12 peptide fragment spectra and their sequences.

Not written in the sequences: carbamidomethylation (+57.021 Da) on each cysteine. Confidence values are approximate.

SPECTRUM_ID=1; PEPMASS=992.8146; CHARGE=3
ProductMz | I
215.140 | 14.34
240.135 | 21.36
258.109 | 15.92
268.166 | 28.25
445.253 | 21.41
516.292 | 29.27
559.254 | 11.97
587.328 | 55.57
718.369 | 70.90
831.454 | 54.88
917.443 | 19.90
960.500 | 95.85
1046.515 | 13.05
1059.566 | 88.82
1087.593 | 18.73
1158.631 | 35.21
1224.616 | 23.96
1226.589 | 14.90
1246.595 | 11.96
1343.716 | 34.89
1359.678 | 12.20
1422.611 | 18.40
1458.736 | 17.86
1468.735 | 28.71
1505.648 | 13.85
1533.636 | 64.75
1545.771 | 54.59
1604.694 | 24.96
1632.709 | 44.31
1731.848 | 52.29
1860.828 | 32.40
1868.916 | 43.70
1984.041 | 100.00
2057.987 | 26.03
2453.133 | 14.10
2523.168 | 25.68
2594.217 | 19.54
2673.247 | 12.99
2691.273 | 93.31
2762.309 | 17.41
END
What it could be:
  LTAPAAGFDTYHWSDGQVVELMAAAAQR 99%
Elemental formula: C132H198N36O41S
Calculated mass: 2975.4236 Da
Precursor error: -0.5 ppm
Protein: 3-oxoacyl-(Acyl carrier protein) synthase III (SRIMR7_36930, A0ABY3ZC71)
Stretches of unproven order: L1-T2, A6-Y11, G16-Q17, A25-R28
Labelled peaks: y4 445.253; y5 516.292; y6 587.328; y7 718.369; y8 831.454; y9 960.500; y10 1059.566; y11 1158.631; y13 1343.716; y14 1458.736; y15 1545.771; y16 1731.848; y17 1868.916; y23 2523.168; y24 2594.217; y25 2691.273; y26 2762.309; b2 215.140; y25-H2O 2673.247; b3-H2O 268.166; internal APA 240.135; internal PAAGFD 559.254

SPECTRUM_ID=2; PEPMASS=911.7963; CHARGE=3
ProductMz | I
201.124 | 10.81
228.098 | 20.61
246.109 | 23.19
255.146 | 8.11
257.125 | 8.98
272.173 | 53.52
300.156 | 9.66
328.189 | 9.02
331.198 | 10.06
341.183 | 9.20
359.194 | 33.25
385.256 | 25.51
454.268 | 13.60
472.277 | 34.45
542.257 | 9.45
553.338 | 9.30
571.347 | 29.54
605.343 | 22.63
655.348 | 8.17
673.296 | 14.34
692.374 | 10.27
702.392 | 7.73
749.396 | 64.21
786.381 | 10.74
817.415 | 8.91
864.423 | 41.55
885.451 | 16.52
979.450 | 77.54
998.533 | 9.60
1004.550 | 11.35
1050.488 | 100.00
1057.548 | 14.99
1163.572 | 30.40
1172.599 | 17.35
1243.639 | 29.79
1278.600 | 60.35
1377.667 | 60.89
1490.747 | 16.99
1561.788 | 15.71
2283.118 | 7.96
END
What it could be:
  SSALLVMDVQQAIVDIADDGSGYLPR 99%
Elemental formula: C118H193N31O41S
Calculated mass: 2732.3691 Da
Precursor error: -0.7 ppm
Protein: Isochorismatase family protein YecD (yecD2, A0ABY3Z5L4)
Stretches of unproven order: S1-A3, V9-Q11, G22-Y23, P25-R26
Labelled peaks: y2 272.173; y3 385.256; y5 605.343; y6 692.374; y7 749.396; y8 864.423; y9 979.450; y10 1050.488; y11 1163.572; y12 1278.600; y13 1377.667; y14 1490.747; y15 1561.788; b3 246.109; b4 359.194; b5 472.277; b6 571.347; b7 702.392; b8 817.415; b11 1172.599; b12 1243.639; y2-NH3 255.146; b3-H2O 228.098; b4-H2O 341.183; b5-H2O 454.268; b6-H2O 553.338; a4 331.198; internal QQ 257.125; internal DIA 300.156; internal IVD 328.189

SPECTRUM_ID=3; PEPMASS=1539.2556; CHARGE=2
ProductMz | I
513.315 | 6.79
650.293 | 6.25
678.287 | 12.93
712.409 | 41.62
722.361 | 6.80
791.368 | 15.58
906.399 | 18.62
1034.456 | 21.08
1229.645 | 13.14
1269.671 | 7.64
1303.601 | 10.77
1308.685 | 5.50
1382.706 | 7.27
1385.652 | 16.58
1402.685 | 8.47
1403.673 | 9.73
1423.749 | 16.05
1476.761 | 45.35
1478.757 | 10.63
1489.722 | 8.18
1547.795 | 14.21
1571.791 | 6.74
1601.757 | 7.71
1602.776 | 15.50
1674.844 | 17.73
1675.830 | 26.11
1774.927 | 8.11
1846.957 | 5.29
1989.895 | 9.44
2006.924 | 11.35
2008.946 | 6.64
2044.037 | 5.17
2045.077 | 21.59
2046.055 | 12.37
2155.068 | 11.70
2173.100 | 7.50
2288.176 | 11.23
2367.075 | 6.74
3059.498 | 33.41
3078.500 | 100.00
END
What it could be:
  ANEPEHIDQPTAVGAAPAGPAAGQDGAAPAAVR 90%
Elemental formula: C130H205N41O46
Calculated mass: 3076.4962 Da
Precursor error: +0.1 ppm
Protein: Daunorubicin/doxorubicin resistance ATP-binding protein DrrA (drrA6, A0ABY3YZZ7)
Stretches of unproven order: A1-H6, P10-A12, V13-A15, P17-A18, G19-D25, G26-A28, P29-R33
Labelled peaks: y5 513.315; y8 712.409; y15 1308.685; y17 1476.761; y18 1547.795; y21 1774.927; y24 2044.037; b6 678.287; b7 791.368; b8 906.399; b9 1034.456; b12 1303.601; b16 1601.757; y25-NH3 2155.068; b13-NH3 1385.652; a6 650.293

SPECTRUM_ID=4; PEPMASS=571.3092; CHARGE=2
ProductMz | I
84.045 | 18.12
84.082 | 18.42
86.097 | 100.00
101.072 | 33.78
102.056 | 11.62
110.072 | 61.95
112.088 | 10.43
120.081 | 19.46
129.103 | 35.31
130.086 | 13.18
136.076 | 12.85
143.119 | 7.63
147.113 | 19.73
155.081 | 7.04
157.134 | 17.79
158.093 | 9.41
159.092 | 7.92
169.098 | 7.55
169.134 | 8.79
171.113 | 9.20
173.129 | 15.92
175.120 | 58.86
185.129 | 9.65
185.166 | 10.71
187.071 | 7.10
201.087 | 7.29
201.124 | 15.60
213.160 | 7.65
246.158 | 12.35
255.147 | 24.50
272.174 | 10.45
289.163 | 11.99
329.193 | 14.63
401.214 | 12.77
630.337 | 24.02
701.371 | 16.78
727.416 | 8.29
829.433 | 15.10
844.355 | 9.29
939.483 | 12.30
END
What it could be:
  ALQQAGPFPGR 99%
Elemental formula: C51H80N16O14
Calculated mass: 1140.6040 Da
Precursor error: -0.1 ppm
Protein: Probable succinyl-diaminopimelate desuccinylase (dapE6, A0ABY3ZBC4)
Stretches of unproven order: A1-L2, G6-F8, P9-G10
Labelled peaks: y1 175.120; y3 329.193; y6 630.337; y7 701.371; y8 829.433; b2 185.129; y1-NH3 158.093; a2 157.134; immonium Q-NH3 84.045; immonium L/I 86.097; immonium Q 101.072; immonium R-NH3 112.088; immonium F 120.081

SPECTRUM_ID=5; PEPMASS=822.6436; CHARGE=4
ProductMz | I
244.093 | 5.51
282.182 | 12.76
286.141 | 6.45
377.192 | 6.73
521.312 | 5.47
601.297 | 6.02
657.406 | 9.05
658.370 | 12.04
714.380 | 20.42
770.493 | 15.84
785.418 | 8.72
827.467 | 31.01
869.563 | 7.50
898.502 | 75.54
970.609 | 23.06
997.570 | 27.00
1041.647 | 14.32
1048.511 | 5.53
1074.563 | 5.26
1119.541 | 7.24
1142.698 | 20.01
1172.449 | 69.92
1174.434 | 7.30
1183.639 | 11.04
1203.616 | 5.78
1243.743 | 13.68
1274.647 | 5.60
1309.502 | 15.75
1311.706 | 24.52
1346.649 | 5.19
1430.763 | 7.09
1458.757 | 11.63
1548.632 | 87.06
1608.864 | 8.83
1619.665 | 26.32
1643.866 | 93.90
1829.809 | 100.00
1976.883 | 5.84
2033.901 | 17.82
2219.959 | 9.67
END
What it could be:
  SREDLLLAVADAGFPLAPAAHPSGYGCSCER 90%
Elemental formula: C141H219N41O46S2
Calculated mass: 3286.5499 Da
Precursor error: -1.4 ppm
Protein: DNA primase/polymerase bifunctional N-terminal domain-containing protein (SRIMR7_29540, A0ABY3Z9T8)
Stretches of unproven order: S1-L5, P15-L16, P18-A20, P22-R31
Labelled peaks: y10 1172.449; y11 1309.502; y14 1548.632; y15 1619.665; y17 1829.809; y18 1976.883; y19 2033.901; y21 2219.959; b5 601.297; b6 714.380; b7 827.467; b8 898.502; b9 997.570; b11 1183.639; b13 1311.706; b14 1458.757; a14 1430.763; internal DAG 244.093; internal PLA 282.182; internal VAD 286.141; internal PAAH 377.192; internal PLAPAA 521.312

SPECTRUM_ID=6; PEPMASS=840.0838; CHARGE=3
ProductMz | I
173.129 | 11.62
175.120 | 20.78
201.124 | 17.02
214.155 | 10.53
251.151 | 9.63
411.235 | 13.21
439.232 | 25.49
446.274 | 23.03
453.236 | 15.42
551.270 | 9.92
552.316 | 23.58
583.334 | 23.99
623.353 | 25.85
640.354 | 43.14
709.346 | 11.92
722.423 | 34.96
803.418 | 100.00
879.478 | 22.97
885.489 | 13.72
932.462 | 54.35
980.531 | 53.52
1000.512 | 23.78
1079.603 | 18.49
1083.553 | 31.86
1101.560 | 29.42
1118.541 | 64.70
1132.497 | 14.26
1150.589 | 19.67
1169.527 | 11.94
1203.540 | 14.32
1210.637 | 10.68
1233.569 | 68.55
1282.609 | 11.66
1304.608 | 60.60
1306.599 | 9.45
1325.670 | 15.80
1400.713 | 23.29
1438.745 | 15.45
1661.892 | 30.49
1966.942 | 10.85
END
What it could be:
  TTVHLAVYDTLADWEYGHAVTR 99%
Elemental formula: C114H168N30O35
Calculated mass: 2517.2288 Da
Precursor error: +0.3 ppm
Protein: Protease YdeA (ydeA, A0ABY3Z4D0)
Stretches of unproven order: T1-H4, A19-T21
Labelled peaks: y1 175.120; y4 446.274; y5 583.334; y6 640.354; y7 803.418; y8 932.462; y9 1118.541; y10 1233.569; y11 1304.608; y12++ 709.346; y17 1966.942; b4 439.232; b5 552.316; b6 623.353; b7 722.423; b8 885.489; b9 1000.512; b10 1101.560; b13 1400.713; b10-H2O 1083.553; a4 411.235; internal TV-CO 173.129; internal TV 201.124; internal HL 251.151

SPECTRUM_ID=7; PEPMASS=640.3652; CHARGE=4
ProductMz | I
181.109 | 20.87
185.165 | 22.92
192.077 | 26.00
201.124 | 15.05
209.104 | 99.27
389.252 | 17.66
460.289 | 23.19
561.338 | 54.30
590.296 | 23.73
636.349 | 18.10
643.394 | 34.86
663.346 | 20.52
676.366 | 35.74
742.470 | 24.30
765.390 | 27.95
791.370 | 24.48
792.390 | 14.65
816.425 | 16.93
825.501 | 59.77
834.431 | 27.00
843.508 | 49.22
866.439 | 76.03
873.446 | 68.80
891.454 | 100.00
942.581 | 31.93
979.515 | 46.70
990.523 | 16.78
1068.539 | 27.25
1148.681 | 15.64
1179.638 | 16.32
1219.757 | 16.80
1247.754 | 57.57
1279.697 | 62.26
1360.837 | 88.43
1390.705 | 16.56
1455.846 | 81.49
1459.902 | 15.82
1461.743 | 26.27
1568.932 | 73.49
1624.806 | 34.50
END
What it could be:
  AHPGLNVTVLRPTVLVGGTDTALTR 90%
Elemental formula: C112H192N34O34
Calculated mass: 2557.4340 Da
Precursor error: -0.9 ppm
Protein: NAD dependent epimerase/dehydratase family protein (SRIMR7_13510, A0ABY3YZY6)
Stretches of unproven order: A1-H2, P3-V14, G18-T19, L23-R25
Labelled peaks: y3 389.252; y4 460.289; y5 561.338; y6 676.366; y8 834.431; y9 891.454; y10 990.523; b2 209.104; b14 1455.846; b15 1568.932; y8-H2O 816.425; y9-H2O 873.446; b16-H2O++ 825.501; a2 181.109; internal VT 201.124

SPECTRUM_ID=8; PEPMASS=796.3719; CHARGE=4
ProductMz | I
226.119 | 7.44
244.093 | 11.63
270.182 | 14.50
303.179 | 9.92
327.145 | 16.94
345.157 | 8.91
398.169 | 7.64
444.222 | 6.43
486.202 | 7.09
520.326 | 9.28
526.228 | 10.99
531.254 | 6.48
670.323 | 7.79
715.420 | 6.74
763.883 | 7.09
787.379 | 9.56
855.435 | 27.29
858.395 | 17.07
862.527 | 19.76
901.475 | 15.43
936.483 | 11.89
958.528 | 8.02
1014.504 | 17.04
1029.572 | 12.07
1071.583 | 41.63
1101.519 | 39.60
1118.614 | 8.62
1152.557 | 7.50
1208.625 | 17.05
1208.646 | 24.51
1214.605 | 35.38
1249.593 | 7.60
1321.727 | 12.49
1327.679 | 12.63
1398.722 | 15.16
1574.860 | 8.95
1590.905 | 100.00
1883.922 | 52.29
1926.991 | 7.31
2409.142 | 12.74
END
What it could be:
  GTWVSNEPQGDQPMEQAIISGVAHDTSEAK 90%
Elemental formula: C134H208N38O50S
Calculated mass: 3181.4622 Da
Precursor error: -1.2 ppm
Protein: Aspartokinase (ask1, A0ABY3Z3I3)
Stretches of unproven order: G1-W3, N6-E7, P8-Q12, P13-E15, G21-V22, A23-K30
Labelled peaks: y8 858.395; y10 1014.504; y11 1101.519; y12 1214.605; y13 1327.679; y14 1398.722; y15++ 763.883; y18 1883.922; y23 2409.142; b3 345.157; b4 444.222; b5 531.254; b3-H2O 327.145; internal PQGD 398.169; internal QPME 486.202; internal PQGDQ 526.228; internal PMEQAI 670.323

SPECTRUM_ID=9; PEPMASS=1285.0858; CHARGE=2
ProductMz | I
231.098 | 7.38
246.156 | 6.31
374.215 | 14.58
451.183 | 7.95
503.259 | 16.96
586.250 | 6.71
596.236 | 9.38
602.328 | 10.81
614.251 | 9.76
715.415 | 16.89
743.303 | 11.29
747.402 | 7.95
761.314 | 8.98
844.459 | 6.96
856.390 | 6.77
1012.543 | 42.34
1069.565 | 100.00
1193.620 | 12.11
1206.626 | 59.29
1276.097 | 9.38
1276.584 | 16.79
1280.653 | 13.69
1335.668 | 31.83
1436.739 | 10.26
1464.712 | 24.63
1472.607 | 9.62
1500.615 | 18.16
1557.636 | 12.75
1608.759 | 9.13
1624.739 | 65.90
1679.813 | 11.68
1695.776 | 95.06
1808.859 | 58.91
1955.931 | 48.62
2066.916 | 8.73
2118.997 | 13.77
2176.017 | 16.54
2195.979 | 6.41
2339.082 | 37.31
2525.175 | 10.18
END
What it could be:
  TEYGYFLACEEHGPAELVEQAR 99%
Elemental formula: C113H165N29O38S
Calculated mass: 2568.1591 Da
Precursor error: -0.8 ppm
Protein: F420-dependent glucose-6-phosphate dehydrogenase (fgd4, A0ABY3YWL5)
Stretches of unproven order: T1-E2, P14-A15, A21-R22
Labelled peaks: y2 246.156; y3 374.215; y4 503.259; y5 602.328; y6 715.415; y7 844.459; y9 1012.543; y10 1069.565; y11 1206.626; y12 1335.668; y13 1464.712; y14 1624.739; y15 1695.776; y16 1808.859; y17 1955.931; y18 2118.997; y19 2176.017; y20 2339.082; b2 231.098; b4 451.183; b5 614.251; b6 761.314; b12 1500.615; b13 1557.636; b18 2066.916; b19 2195.979; b5-H2O 596.236; b6-H2O 743.303; b7-H2O 856.390; a5 586.250; precursor-NH3++ 1276.584

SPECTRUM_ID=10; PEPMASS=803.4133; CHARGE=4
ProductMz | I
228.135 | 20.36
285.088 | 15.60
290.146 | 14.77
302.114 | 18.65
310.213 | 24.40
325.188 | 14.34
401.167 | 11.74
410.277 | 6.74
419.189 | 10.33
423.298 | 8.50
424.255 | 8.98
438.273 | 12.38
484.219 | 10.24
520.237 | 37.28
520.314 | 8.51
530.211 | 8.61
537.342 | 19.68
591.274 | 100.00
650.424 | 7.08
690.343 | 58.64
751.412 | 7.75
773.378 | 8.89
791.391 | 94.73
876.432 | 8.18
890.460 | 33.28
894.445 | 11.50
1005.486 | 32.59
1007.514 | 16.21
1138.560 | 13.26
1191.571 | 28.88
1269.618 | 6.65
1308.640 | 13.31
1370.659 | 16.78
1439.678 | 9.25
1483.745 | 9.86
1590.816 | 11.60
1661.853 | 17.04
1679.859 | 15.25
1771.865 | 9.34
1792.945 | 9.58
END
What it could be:
  INPLVLTMMGGAAAVHSATAIWDVTVATEDR 99%
Elemental formula: C140H228N38O44S2
Calculated mass: 3209.6213 Da
Precursor error: +0.9 ppm
Protein: Diguanylate cyclase (SRIMR7_08165, A0ABY3YXL6)
Stretches of unproven order: I1-N2, T7-V15, H16-I21, D30-R31
Labelled peaks: y2 290.146; y3 419.189; y4 520.237; y5 591.274; y6 690.343; y7 791.391; y8 890.460; y9 1005.486; y10 1191.571; y16 1771.865; b2 228.135; b3 325.188; b4 438.273; b5 537.342; b6 650.424; y7-H2O 773.378; y29-NH3++ 1483.745; b5-NH3 520.314; a4 410.277; internal WD 302.114; internal PLV 310.213; internal PLVL 423.298; internal NPLV 424.255

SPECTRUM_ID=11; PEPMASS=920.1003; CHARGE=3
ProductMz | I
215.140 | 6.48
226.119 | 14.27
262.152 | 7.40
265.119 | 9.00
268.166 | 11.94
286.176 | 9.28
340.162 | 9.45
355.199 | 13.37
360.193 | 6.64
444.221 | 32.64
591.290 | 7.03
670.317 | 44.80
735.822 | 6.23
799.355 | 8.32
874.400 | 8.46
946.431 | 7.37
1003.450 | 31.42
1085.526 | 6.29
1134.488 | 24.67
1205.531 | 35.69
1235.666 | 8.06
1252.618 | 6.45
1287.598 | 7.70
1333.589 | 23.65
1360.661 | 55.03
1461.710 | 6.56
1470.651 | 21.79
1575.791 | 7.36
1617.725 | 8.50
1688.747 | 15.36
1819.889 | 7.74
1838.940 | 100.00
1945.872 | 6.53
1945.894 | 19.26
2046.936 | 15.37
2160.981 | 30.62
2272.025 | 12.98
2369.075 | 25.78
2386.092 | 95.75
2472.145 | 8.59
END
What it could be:
  AITSPQNTGSIAFHQAMGFEPEPGDR 99%
Elemental formula: C119H180N34O40S
Calculated mass: 2757.2817 Da
Precursor error: -0.9 ppm
Protein: Phosphinothricin N-acetyltransferase (bar, A0ABY3ZBT8)
Stretches of unproven order: A1-I2, P5-Q6, G9-I11, P21-E22, P23-R26
Labelled peaks: y4 444.221; y6 670.317; y7 799.355; y8 946.431; y9 1003.450; y10 1134.488; y11 1205.531; y12 1333.589; y13 1470.651; y13++ 735.822; y14 1617.725; y15 1688.747; y18 1945.894; y19 2046.936; y20 2160.981; y22 2386.092; y24++ 1287.598; b3 286.176; y21-NH3 2272.025; y22-NH3 2369.075; b3-H2O 268.166; b4-H2O 355.199; internal IT 215.140; internal PQ 226.119; internal PQN 340.162

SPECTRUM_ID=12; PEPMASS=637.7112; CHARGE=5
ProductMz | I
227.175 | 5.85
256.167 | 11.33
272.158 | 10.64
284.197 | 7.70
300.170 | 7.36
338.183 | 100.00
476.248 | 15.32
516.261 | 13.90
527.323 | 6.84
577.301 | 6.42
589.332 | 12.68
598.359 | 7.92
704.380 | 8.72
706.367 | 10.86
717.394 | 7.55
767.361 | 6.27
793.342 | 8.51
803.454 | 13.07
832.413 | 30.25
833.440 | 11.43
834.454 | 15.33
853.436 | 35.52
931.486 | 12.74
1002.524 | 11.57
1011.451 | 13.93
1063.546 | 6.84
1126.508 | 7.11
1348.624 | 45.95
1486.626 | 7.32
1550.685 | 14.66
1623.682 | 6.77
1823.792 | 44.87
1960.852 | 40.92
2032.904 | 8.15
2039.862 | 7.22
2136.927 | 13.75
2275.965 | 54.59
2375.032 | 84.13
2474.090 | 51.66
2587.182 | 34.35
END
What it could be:
  LAAATGLLVVDEAHCISDWGHDFRPDYR 90%
Elemental formula: C141H210N40O43S
Calculated mass: 3183.5196 Da
Precursor error: +0.0 ppm
Protein: ATP-dependent DNA helicase RecQ (recQ1, A0ABY3YYR1)
Stretches of unproven order: L1-A3, A4-L7, D11-A13, C15-I16, S17-D18, W19-D22, R24-D26, Y27-R28
Labelled peaks: y2 338.183; y5 706.367; y6 853.436; y10 1348.624; y12 1550.685; y14 1823.792; y15 1960.852; y18 2275.965; y19 2375.032; y20 2474.090; y21 2587.182; b3 256.167; b7 598.359; internal LL 227.175; internal GLL 284.197; internal DFRP 516.261

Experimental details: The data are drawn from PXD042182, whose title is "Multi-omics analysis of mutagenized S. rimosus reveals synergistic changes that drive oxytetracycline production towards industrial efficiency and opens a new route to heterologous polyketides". This one is from Streptomyces rimosus subsp. rimosus. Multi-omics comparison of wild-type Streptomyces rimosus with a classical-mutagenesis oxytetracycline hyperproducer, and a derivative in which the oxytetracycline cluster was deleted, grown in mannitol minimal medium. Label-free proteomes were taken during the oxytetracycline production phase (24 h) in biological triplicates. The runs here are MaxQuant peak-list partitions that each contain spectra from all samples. The protease here was trypsin. Instrument for these spectra: Q Exactive HF. The peak lists were processed by MaxQuant, which moves fragments of known charge to their 1+ m/z.